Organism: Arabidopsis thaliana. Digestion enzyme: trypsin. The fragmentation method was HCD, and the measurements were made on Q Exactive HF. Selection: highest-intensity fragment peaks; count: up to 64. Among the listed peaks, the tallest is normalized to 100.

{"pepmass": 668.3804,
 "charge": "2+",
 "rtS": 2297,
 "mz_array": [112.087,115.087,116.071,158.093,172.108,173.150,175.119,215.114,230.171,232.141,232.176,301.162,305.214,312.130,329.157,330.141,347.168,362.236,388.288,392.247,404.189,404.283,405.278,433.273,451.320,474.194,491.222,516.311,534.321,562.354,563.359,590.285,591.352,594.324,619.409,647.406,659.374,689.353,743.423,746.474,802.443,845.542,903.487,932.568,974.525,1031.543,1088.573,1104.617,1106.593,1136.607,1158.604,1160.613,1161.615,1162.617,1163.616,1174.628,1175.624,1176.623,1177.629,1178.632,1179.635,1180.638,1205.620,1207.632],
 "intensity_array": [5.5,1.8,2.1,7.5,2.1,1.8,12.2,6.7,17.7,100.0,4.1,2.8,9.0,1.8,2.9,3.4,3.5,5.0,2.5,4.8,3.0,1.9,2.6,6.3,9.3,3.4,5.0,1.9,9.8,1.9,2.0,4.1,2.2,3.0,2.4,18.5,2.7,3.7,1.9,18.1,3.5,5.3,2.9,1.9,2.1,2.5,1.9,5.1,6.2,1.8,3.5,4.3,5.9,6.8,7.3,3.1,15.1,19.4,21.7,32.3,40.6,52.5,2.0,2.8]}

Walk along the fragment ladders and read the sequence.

Neutral precursor mass: 1334.746 Da, from m/z 668.3804 at charge 2+.

The y series goes from the C-terminus, and its starting value is water plus a proton (19.018):
y1 175.119: +156.101 = R
y2 232.141: +57.022 = G
y3 347.168: +115.027 = D
y4 404.189: +57.021 = G
y5 491.222: +87.033 = S
y6 590.285: +99.063 = V
y7 689.353: +99.068 = V
y8 802.443: +113.090 = L/I
y9 903.487: +101.044 = T
y10 974.525: +71.038 = A
Mass difference, last y ion to MH+: 361.23 = G with the terminal +304.21

b fragments, read from the N-terminus, starting with one proton (1.007):
b1 362.236: +361.229 = G with the terminal +304.21
b2 433.273: +71.037 = A
b3 534.321: +101.048 = T
b4 647.406: +113.085 = L/I
b5 746.474: +99.068 = V
b6 845.542: +99.068 = V
b7 932.568: +87.026 = S
b9 1104.617: +172.049 = a mass that would fit D + G
MH+ less water exceeds the last b ion by 213.13, corresponding to a mass that would fit G + R, or N + V

This spectrum was matched to [TMTpro]-GATLVVSGDGR, which has a computed mass of 1334.748 Da. The mass differences alone cannot distinguish L from I.

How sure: firm
Peak annotations: 112.087 -> R-NH3 immonium | 158.093 -> y1-NH3 | 175.119 -> y1 | 215.114 -> y2-NH3 | 232.141 -> y2 | 305.214 -> intact tag | 329.157 -> y3-H2O | 330.141 -> y3-NH3 | 347.168 -> y3 | 362.236 -> b1 | 404.189 -> y4 | 405.278 -> a2 | 433.273 -> b2 | 474.194 -> y5-NH3 | 491.222 -> y5 | 516.311 -> b3-H2O | 534.321 -> b3 | 590.285 -> y6 | 619.409 -> a4 | 647.406 -> b4 | 659.374 -> p-H2O^2 | 689.353 -> y7 | 746.474 -> b5 | 802.443 -> y8 | 845.542 -> b6 | 903.487 -> y9 | 932.568 -> b7 | 974.525 -> y10 | 1104.617 -> b9